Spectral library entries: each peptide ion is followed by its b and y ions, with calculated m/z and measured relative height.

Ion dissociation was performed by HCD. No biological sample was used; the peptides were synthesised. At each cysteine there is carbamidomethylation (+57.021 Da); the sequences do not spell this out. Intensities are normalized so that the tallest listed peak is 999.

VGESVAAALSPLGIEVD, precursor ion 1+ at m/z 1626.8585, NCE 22
614.314, Intensität 50 b7;
685.352, Intensität 120 b8;
742.398, Intensität 999 y7;
798.436, Intensität 350 b9;
829.430, Intensität 719 y8;
885.468, Intensität 739 b10;
942.514, Intensität 270 y9;
982.520, Intensität 30 b11;
1013.551, Intensität 260 y10;
1084.589, Intensität 180 y11;
1095.604, Intensität 220 b12;
1152.626, Intensität 190 b13;
1155.626, Intensität 180 y12;
1254.694, Intensität 30 y13;
1265.710, Intensität 689 b14;
1341.726, Intensität 50 y14;
1394.753, Intensität 240 b15;
1493.821, Intensität 360 b16

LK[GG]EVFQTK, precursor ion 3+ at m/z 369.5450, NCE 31
147.113, Intensität 350 y1;
248.160, Intensität 799 y2;
262.147, Intensität 100 y4++;
356.229, Intensität 110 b2;
376.219, Intensität 260 y3;
485.272, Intensität 370 b3;
523.287, Intensität 999 y4;
584.340, Intensität 60 b4;
622.356, Intensität 300 y5;
751.398, Intensität 310 y6

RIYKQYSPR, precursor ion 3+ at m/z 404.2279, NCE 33
175.119, Intensität 440 y1;
270.192, Intensität 220 b2;
272.172, Intensität 310 y2;
281.179, Intensität 30 b4++;
345.208, Intensität 150 b5++;
359.204, Intensität 519 y3;
389.714, Intensität 20 y6++;
433.256, Intensität 519 b3;
522.267, Intensität 999 y4;
527.788, Intensität 50 y8++;
561.351, Intensität 549 b4;
650.326, Intensität 290 y5;
689.409, Intensität 40 b5;
778.421, Intensität 20 y6

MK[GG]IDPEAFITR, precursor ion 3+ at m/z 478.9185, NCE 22
175.119, Intensität 50 y1;
195.129, Intensität 30 y3++;
268.663, Intensität 310 y4++;
276.167, Intensität 280 y2;
301.652, Intensität 40 b4++;
304.182, Intensität 140 y5++;
350.178, Intensität 140 b5++;
374.186, Intensität 90 b2;
389.251, Intensität 729 y3;
414.700, Intensität 340 b6++;
417.229, Intensität 250 y7++;
450.218, Intensität 300 b7++;
487.270, Intensität 50 b3;
523.752, Intensität 90 b8++;
536.319, Intensität 999 y4;
602.297, Intensität 509 b4;
607.356, Intensität 899 y5;
652.354, Intensität 30 y10++;
699.349, Intensität 220 b5;
736.399, Intensität 30 y6;
828.392, Intensität 539 b6;
833.452, Intensität 30 y7;
899.429, Intensität 440 b7;
1046.498, Intensität 50 b8

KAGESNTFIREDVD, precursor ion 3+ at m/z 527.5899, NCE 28
134.045, Intensität 636 y1;
200.139, Intensität 39 b2;
233.113, Intensität 52 y2;
344.667, Intensität 65 b7++;
386.203, Intensität 26 b4;
473.235, Intensität 26 b5;
552.793, Intensität 39 b10++;
587.278, Intensität 91 b6;
617.315, Intensität 26 b11++;
633.284, Intensität 104 y5;
674.828, Intensität 999 b12++;
688.326, Intensität 195 b7;
724.362, Intensität 610 b13++;
746.368, Intensität 285 y6;
835.394, Intensität 39 b8;
893.436, Intensität 117 y7

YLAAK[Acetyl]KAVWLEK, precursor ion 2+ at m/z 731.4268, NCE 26
147.113, Intensität 170 y1;
276.155, Intensität 200 y2;
277.155, Intensität 280 b2;
348.192, Intensität 210 b3;
389.239, Intensität 130 y3;
419.229, Intensität 40 b4;
522.316, Intensität 30 y8++;
557.835, Intensität 210 y9++;
575.319, Intensität 190 y4;
589.334, Intensität 130 b5;
593.353, Intensität 999 y10++;
593.853, Intensität 190 b10++;
649.895, Intensität 230 y11++;
658.374, Intensität 30 b11++;
674.387, Intensität 130 y5;
745.424, Intensität 240 y6;
788.466, Intensität 80 b7;
873.519, Intensität 330 y7;
887.535, Intensität 190 b8;
1043.625, Intensität 250 y8;
1073.614, Intensität 90 b9;
1114.662, Intensität 230 y9;
1185.699, Intensität 480 y10;
1186.698, Intensität 210 b10;
1315.741, Intensität 130 b11

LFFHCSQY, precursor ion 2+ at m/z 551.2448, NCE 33
182.081, Intensität 999 y1;
261.160, Intensität 110 b2;
396.679, Intensität 10 b6++;
545.287, Intensität 80 b4;
557.202, Intensität 30 y4;
694.261, Intensität 30 y5;
705.318, Intensität 70 b5;
792.350, Intensität 70 b6;
841.330, Intensität 80 y6;
920.408, Intensität 50 b7;
988.398, Intensität 30 y7

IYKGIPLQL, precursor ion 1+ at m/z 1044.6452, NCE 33
260.160, Intensität 519 y2;
277.155, Intensität 110 b2;
373.245, Intensität 120 y3;
405.250, Intensität 140 b3;
462.271, Intensität 969 b4;
470.297, Intensität 999 y4;
575.355, Intensität 609 b5;
583.381, Intensität 40 y5;
672.408, Intensität 110 b6;
768.498, Intensität 130 y7;
785.492, Intensität 70 b7;
913.551, Intensität 50 b8;
931.561, Intensität 80 y8

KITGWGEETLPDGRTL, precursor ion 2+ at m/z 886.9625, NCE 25
242.186, Intensität 130 b2;
343.234, Intensität 140 b3;
446.272, Intensität 979 y4;
586.335, Intensität 310 b5;
658.352, Intensität 999 y6;
766.373, Intensität 290 y14++;
770.891, Intensität 180 b14++;
771.436, Intensität 270 y7;
772.399, Intensität 120 b7;
822.915, Intensität 150 y15++;
1001.526, Intensität 210 y9;
1002.489, Intensität 200 b9;
1115.573, Intensität 579 b10;
1187.590, Intensität 509 y11;
1327.653, Intensität 250 b12;
1430.691, Intensität 90 y13;
1531.739, Intensität 160 y14

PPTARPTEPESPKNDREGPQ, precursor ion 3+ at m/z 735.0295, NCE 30
147.076, Intensität 36 y1;
195.113, Intensität 54 b2;
244.129, Intensität 127 y2;
296.160, Intensität 18 b3;
301.151, Intensität 54 y3;
425.725, Intensität 182 b8++;
472.233, Intensität 91 y8++;
474.251, Intensität 36 b9++;
520.760, Intensität 781 y9++;
523.299, Intensität 54 b5;
538.772, Intensität 291 b10++;
564.276, Intensität 599 y10++;
582.288, Intensität 309 b11++;
586.294, Intensität 218 y5;
630.815, Intensität 18 b12++;
677.323, Intensität 636 y12++;
694.862, Intensität 109 b13++;
701.321, Intensität 91 y6;
809.397, Intensität 109 b15++;
815.364, Intensität 400 y7;
840.895, Intensität 54 y15++;
850.442, Intensität 381 b8;
918.945, Intensität 18 y16++;
943.459, Intensität 145 y8;
951.969, Intensität 36 b17++;
954.464, Intensität 54 y17++;
980.480, Intensität 145 b18++;
1004.988, Intensität 254 y18++;
1040.512, Intensität 327 y9;
1053.514, Intensität 999 y19++;
1076.537, Intensität 254 b10;
1127.544, Intensität 145 y10;
1163.569, Intensität 163 b11;
1353.639, Intensität 54 y12

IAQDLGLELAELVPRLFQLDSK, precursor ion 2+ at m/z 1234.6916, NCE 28
234.145, Intensität 350 y2;
313.187, Intensität 50 b3;
349.172, Intensität 130 y3;
428.214, Intensität 270 b4;
462.256, Intensität 130 y4;
541.298, Intensität 130 b5;
590.314, Intensität 80 y5;
598.320, Intensität 190 b6;
711.404, Intensität 140 b7;
737.383, Intensität 70 y6;
840.446, Intensität 280 b8;
850.467, Intensität 40 y7;
953.530, Intensität 180 b9;
964.546, Intensität 90 y17++;
1006.568, Intensität 60 y8;
1021.088, Intensität 210 y18++;
1024.567, Intensität 130 b10;
1078.602, Intensität 40 y19++;
1103.621, Intensität 999 y9;
1118.123, Intensität 40 b20++;
1142.631, Intensität 50 y20++;
1153.610, Intensität 210 b11;
1202.689, Intensität 290 y10;
1266.694, Intensität 120 b12;
1315.773, Intensität 180 y11;
1365.762, Intensität 90 b13;
1444.816, Intensität 180 y12;
1515.853, Intensität 270 y13;
1628.937, Intensität 160 y14;
1757.980, Intensität 150 y15;
1871.064, Intensität 30 y16;
1928.085, Intensität 70 y17

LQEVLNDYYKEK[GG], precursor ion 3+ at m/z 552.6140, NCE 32
242.150, Intensität 879 b2;
261.156, Intensität 220 y1;
371.193, Intensität 480 b3;
390.198, Intensität 150 y2;
470.261, Intensität 450 b4;
518.293, Intensität 559 y3;
537.249, Intensität 50 y7++;
583.345, Intensität 160 b5;
681.357, Intensität 999 y4;
812.415, Intensität 190 b7;
844.420, Intensität 450 y5;
959.447, Intensität 480 y6;
1073.490, Intensität 400 y7;
1186.574, Intensität 170 y8